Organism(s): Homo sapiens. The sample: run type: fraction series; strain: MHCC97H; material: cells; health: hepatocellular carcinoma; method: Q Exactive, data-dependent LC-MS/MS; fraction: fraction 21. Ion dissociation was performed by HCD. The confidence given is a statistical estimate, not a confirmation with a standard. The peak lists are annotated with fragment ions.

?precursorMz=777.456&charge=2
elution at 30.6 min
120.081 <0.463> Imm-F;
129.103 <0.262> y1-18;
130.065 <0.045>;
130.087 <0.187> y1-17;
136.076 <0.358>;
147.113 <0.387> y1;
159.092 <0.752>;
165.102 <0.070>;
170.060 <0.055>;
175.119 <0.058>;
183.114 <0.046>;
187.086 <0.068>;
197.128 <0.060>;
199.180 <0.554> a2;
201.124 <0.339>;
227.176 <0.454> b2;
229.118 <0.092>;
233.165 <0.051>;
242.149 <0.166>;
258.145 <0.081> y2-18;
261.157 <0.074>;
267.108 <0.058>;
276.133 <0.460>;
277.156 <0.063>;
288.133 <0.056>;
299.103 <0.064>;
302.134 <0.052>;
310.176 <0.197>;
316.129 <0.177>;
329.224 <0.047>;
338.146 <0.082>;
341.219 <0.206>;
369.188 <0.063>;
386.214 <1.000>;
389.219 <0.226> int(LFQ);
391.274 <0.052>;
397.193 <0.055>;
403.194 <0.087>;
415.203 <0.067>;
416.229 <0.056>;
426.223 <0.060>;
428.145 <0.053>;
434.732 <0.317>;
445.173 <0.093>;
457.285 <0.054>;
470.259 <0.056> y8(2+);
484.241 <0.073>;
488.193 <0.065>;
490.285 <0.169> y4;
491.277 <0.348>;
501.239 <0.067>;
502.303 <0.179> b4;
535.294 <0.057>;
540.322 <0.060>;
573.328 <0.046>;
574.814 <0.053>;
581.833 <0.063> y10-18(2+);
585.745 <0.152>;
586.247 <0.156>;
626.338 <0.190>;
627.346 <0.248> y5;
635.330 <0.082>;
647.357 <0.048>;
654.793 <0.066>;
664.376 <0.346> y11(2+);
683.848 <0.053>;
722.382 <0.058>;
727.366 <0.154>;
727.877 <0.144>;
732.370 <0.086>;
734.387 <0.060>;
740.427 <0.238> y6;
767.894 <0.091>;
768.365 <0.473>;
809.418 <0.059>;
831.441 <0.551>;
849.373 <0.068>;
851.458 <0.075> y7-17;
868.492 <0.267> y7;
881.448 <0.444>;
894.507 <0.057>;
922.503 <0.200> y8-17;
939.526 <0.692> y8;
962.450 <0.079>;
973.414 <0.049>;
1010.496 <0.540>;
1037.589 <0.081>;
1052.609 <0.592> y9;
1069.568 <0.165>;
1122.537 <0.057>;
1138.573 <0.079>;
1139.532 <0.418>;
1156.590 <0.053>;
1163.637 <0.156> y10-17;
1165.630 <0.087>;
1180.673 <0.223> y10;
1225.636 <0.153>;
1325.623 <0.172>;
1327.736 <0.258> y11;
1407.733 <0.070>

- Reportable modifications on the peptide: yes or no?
  No, there is none to report.

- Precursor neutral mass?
  The expression (m/z − 1.00728) × 2 evaluates to 1552.897 Da.

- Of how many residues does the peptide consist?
  Residues: 13.

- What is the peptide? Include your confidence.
  1) LLFQLAQLHTLEK: 0.99